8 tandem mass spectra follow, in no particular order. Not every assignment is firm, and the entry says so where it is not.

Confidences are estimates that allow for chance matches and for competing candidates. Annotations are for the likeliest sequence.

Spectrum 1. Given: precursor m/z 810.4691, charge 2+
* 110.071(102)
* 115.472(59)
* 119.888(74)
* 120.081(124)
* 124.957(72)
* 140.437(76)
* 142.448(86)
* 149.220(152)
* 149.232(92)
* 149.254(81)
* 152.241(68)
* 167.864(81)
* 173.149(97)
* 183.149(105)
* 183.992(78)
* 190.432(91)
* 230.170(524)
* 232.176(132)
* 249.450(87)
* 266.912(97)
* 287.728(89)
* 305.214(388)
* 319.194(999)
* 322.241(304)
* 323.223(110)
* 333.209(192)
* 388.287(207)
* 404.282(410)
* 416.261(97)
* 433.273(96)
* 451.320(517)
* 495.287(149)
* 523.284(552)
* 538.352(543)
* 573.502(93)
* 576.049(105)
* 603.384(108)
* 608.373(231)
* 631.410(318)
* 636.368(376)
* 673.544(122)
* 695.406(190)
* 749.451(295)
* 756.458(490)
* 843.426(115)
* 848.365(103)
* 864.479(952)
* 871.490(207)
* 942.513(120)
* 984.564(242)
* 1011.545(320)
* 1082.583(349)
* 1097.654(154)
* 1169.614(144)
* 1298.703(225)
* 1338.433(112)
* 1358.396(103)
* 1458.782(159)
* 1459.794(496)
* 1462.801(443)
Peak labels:
* 451.32 = y(1) +K[TMTpro]
* 538.35 = y(2) +S
* 756.46 = y(4) +FA
* 871.49 = y(5) +D
* 984.56 = y(6) +L
* 1097.65 = y(7) +L
* 523.28 = b(1) +[TMTpro]-W[Dioxidation]
* 636.37 = b(2) +L
* 749.45 = b(3) +L
* 864.48 = b(4) +D
* 1011.55 = b(5) +F
* 1082.58 = b(6) +A
* 1169.61 = b(7) +S
* 495.29 = a(1)
* 608.37 = a(2)
* 120.08 = imm. F
* 305.21 = whole tag
Candidate: [TMTpro]-W[Dioxidation]LLDFASK[TMTpro] [0.90]
Precursor mass error: +1.3 ppm; Protein's organism: Mus musculus; Neutral mass: 1618.924 Da

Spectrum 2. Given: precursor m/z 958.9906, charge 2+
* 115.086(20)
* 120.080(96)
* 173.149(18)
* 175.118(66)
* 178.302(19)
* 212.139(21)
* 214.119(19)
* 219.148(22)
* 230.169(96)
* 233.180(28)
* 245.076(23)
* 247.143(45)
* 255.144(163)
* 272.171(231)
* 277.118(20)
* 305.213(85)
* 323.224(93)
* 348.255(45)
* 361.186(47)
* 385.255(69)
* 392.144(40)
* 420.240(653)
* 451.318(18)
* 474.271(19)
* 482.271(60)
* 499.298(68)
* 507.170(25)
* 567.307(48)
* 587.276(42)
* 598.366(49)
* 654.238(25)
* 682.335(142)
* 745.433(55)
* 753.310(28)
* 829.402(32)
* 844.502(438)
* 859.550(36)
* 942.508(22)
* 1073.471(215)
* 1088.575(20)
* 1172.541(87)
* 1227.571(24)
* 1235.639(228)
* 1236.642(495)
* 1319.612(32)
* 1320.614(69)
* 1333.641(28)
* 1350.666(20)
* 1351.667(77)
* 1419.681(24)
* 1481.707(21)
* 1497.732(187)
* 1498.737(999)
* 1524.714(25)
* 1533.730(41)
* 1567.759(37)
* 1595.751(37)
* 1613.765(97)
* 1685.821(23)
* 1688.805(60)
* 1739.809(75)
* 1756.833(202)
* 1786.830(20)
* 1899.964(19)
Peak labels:
* 175.12 = y(1) +R
* 272.17 = y(2) +P
* 385.26 = y(3) +I
* 499.30 = y(4) +N
* 598.37 = y(5) +V
* 745.43 = y(6) +F
* 844.50 = y(7) +V
* 1088.58 = y(9) +ED
* 1235.64 = y(10) +F
* 1350.67 = y(11) +D
* 1497.73 = y(12) +F
* 420.24 = b(1) +[TMTpro]-N[Deamidated]
* 567.31 = b(2) +F
* 682.34 = b(3) +D
* 829.40 = b(4) +F
* 1073.47 = b(6) +ED
* 1172.54 = b(7) +V
* 1319.61 = b(8) +F
* 255.14 = y(2)-NH3
* 482.27 = y(4)-NH3
* 942.51 = y(8)-NH3
* 1333.64 = y(11)-NH3
* 214.12 = internal VN
* 219.15 = internal VF-CO
* 245.08 = internal ED
* 247.14 = internal VF
* 277.12 = internal FE
* 361.19 = internal FVN
* 392.14 = internal DFE
* 474.27 = internal FVNI
* 507.17 = internal DFED
* 120.08 = imm. F
* 305.21 = whole tag
Candidate: [TMTpro]-N[Deamidated]FDFEDVFVNIPR [0.99]
Precursor mass error: +1.3 ppm; Protein's organism: Mus musculus; Neutral mass: 1915.967 Da

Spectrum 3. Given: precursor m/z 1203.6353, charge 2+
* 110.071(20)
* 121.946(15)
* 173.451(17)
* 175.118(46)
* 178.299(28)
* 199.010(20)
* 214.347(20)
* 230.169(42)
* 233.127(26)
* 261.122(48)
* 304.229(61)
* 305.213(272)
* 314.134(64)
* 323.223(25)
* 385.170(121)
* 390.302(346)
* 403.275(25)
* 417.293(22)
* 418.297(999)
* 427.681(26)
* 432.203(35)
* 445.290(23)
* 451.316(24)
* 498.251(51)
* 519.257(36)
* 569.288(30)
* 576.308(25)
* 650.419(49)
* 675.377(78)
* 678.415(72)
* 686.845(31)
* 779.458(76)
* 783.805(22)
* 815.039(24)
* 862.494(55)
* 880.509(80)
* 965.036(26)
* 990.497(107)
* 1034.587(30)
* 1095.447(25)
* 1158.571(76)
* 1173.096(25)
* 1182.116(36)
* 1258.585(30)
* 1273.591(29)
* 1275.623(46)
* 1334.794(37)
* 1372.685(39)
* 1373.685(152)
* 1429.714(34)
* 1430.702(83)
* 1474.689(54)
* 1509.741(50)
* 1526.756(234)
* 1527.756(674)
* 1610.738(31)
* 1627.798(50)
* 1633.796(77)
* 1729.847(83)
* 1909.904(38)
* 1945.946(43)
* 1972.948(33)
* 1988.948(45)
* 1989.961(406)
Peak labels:
* 175.12 = y(1) +R
* 576.31 = y(5)
* 675.38 = y(6) +V
* 990.50 = y(8) +PW[Dioxidation]
* 1275.62 = y(11) +PST
* 1372.69 = y(12) +P
* 686.85 = y(12)^2
* 1429.71 = y(13) +G
* 1526.76 = y(14) +P
* 1627.80 = y(15) +T
* 1988.95 = y(18) +PYT
* 418.30 = b(1) +[TMTpro]-L
* 678.42 = b(3) +PY
* 779.46 = b(4) +T
* 880.51 = b(5) +T
* 1034.59 = b(7) +PG
* 1509.74 = y(14)-NH3
* 862.49 = b(5)-H2O
* 390.30 = a(1)
* 650.42 = a(3)
* 233.13 = internal PY-CO
* 261.12 = internal PY
* 305.21 = whole tag
Candidate: [TMTpro]-LPYTTPGPPSTPW[Dioxidation]VSNVTR [0.85]
Precursor mass error: +0.4 ppm; Protein's organism: Mus musculus; Neutral mass: 2405.256 Da

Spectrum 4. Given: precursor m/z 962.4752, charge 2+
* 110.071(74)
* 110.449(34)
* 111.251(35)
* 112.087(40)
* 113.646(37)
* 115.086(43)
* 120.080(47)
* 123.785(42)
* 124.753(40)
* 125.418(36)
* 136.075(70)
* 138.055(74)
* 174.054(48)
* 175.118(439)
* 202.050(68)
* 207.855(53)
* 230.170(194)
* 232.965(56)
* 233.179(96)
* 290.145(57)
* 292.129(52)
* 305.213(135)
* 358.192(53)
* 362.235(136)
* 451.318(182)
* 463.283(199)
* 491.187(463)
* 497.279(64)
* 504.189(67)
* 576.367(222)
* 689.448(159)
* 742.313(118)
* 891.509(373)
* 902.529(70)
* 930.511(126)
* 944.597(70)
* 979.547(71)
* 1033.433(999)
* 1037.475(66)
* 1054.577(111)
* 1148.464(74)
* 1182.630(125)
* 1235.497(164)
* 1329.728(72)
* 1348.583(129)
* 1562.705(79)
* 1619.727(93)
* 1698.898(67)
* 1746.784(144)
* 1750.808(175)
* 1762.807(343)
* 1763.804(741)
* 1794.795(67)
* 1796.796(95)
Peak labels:
* 175.12 = y(1) +R
* 290.15 = y(2) +D
* 742.31 = y(5) +FSW[Dioxidation]
* 1033.43 = y(7) +YQ
* 1148.46 = y(8) +D
* 1235.50 = y(9) +S
* 1348.58 = y(10) +L
* 1562.71 = y(12) +TL
* 362.24 = b(1) +[TMTpro]-G
* 463.28 = b(2) +T
* 576.37 = b(3) +L
* 689.45 = b(4) +L
* 891.51 = b(6) +SD
* 1054.58 = b(7) +Y
* 1182.63 = b(8) +Q
* 491.19 = y(3)-NH3
* 292.13 = internal YQ
* 112.09 = imm. R-NH3
* 120.08 = imm. F
* 136.08 = imm. Y
* 305.21 = whole tag
Candidate: [TMTpro]-GTLLSDYQFSW[Dioxidation]DR [0.90]
Precursor mass error: +1.2 ppm; Protein's organism: Mus musculus; Neutral mass: 1922.936 Da

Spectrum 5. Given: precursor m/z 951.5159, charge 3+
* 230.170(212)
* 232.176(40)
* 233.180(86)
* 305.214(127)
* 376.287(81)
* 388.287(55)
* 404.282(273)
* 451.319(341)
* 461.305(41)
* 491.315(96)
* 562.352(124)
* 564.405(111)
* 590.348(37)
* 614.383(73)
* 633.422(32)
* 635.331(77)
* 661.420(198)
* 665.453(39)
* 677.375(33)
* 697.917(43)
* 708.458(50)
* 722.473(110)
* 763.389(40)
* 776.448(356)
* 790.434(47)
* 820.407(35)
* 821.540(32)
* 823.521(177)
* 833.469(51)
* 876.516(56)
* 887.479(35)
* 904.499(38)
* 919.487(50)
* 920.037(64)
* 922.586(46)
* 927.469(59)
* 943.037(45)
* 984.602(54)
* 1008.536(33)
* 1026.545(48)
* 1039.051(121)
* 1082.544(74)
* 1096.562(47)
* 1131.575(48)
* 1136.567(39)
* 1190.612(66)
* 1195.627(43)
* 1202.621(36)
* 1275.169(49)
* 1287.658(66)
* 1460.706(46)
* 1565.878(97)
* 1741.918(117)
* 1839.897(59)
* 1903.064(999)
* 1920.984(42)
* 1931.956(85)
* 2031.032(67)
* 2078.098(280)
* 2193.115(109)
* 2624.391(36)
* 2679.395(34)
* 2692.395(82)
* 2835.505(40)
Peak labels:
* 451.32 = y(1) +K[+304.2071]
* 564.41 = y(2) +I
* 665.45 = y(3) +T
* 722.47 = y(4) +G
* 823.52 = y(5) +T
* 922.59 = y(6) +V
* 1287.66 = y(9) +SC[+45.9877]E
* 1039.05 = y(15)^2
* 1096.56 = y(16)^2 +N[+0.9840]
* 404.28 = b(1) +[+304.2071]-V
* 491.32 = b(2) +S
* 562.35 = b(3) +A
* 661.42 = b(4) +V
* 776.45 = b(5) +N[+0.9840]
* 833.47 = b(6) +G
* 904.50 = b(7) +A
* 1565.88 = b(11)
* 635.33 = y(9)-H2O^2
* 887.48 = b(7)-NH3
* 1136.57 = b(18)-NH3^2
* 376.29 = a(1)
* 633.42 = a(4)
* 876.52 = a(7)
* 305.21 = whole tag
Candidate: [+304.2071]-VSAVN[+0.9840]GAGK[+304.2071]GDSC[+45.9877]EVTGTIK[+304.2071] [0.90]
Protein's organism: Mus musculus; Neutral mass: 2851.526 Da

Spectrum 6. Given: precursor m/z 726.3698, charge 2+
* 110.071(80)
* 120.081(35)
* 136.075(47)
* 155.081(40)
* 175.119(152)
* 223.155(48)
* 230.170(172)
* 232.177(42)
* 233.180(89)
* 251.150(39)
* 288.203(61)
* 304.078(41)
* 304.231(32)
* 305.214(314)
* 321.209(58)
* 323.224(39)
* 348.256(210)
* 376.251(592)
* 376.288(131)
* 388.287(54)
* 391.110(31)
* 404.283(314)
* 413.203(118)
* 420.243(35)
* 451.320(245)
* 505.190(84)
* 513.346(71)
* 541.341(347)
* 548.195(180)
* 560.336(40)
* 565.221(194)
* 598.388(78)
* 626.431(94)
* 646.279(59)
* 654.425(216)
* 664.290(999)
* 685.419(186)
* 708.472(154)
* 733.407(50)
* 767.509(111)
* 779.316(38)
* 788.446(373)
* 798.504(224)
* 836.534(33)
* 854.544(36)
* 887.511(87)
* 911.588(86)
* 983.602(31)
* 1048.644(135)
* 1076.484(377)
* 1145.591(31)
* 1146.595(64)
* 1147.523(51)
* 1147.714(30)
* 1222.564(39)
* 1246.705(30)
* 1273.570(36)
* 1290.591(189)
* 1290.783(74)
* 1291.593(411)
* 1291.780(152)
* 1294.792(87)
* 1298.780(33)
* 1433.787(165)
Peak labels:
* 175.12 = y(1) +R
* 565.22 = y(5)
* 664.29 = y(6) +V
* 779.32 = y(7) +D
* 1076.48 = y(10) +PSL
* 376.25 = b(1) +[+304.2071]-A
* 560.34 = b(3) +PS
* 788.45 = b(5) +LD
* 887.51 = b(6) +V
* 548.20 = y(5)-NH3
* 646.28 = y(6)-H2O
* 348.26 = a(1)
* 304.08 = internal PGC[+45.9877]
* 391.11 = internal PGC[+45.9877]S
* 413.20 = internal PSLD
* 305.21 = whole tag
Candidate: [+304.2071]-APSLDVPGC[+45.9877]SR [0.85]
Protein's organism: Mus musculus; Neutral mass: 1450.725 Da

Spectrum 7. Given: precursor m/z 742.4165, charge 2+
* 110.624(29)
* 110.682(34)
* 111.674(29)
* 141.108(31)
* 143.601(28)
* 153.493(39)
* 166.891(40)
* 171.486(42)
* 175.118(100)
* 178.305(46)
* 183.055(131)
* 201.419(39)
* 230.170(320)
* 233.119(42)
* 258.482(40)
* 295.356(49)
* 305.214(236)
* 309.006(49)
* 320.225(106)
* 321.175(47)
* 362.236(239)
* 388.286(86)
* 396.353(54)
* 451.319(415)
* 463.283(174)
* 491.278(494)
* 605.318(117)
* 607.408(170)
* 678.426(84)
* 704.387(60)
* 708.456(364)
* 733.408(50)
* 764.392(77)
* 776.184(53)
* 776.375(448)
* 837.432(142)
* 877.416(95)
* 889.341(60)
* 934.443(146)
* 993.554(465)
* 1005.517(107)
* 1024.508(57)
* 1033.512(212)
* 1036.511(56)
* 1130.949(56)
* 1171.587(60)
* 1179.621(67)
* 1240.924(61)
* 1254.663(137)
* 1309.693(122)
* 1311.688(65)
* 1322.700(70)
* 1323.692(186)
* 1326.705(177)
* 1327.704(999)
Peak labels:
* 451.32 = y(1) +K[TMTpro]
* 607.41 = y(3) +GV
* 708.46 = y(4) +T
* 993.55 = y(7) +P[Oxidation]GD
* 362.24 = b(1) +[TMTpro]-G
* 491.28 = b(2) +E
* 776.38 = b(5) +P[Oxidation]GD
* 877.42 = b(6) +T
* 934.44 = b(7) +G
* 1033.51 = b(8) +V
* 463.28 = a(2)
* 1005.52 = a(8)
* 733.41 = precursor-H2O^2
* 305.21 = whole tag
Candidate: [TMTpro]-GEP[Oxidation]GDTGVK[TMTpro] [0.70]
Neutral mass: 1482.818 Da

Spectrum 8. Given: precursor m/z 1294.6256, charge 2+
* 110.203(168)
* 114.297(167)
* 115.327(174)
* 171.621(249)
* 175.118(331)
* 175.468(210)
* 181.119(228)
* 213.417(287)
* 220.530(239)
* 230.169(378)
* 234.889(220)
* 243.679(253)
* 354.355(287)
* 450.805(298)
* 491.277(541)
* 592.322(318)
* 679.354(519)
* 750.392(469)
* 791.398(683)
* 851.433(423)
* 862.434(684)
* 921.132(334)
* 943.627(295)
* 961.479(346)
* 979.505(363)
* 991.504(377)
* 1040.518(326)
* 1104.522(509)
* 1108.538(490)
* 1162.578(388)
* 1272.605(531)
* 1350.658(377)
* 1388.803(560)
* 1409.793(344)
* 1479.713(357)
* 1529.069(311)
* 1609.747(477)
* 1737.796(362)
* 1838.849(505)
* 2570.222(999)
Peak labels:
* 175.12 = y(1) +R
* 791.40 = y(8)
* 862.43 = y(9) +A
* 1162.58 = y(12) +TAQ
* 1350.66 = y(14) +TS
* 1479.71 = y(15) +E
* 491.28 = b(2) +[TMTpro]-GE
* 592.32 = b(3) +T
* 679.35 = b(4) +S
* 750.39 = b(5) +A
* 851.43 = b(6) +T
* 979.51 = b(7) +Q
* 1108.54 = b(8) +E
* 961.48 = b(7)-H2O
Candidate: [TMTpro]-GETSATQEETSTAQAGTSTAQAR picked at isotope +1 [0.99]
Neutral mass: 2587.237 Da (M+1 peak)

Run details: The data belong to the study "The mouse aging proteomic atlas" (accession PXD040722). The biological source of the sample is Mus musculus. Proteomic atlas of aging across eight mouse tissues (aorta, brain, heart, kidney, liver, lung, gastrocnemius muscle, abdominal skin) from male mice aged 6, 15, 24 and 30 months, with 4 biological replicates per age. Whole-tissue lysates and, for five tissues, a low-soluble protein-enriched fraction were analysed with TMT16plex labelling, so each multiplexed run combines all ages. The digest was prepared with trypsin. MS/MS acquired on Orbitrap Fusion Lumos.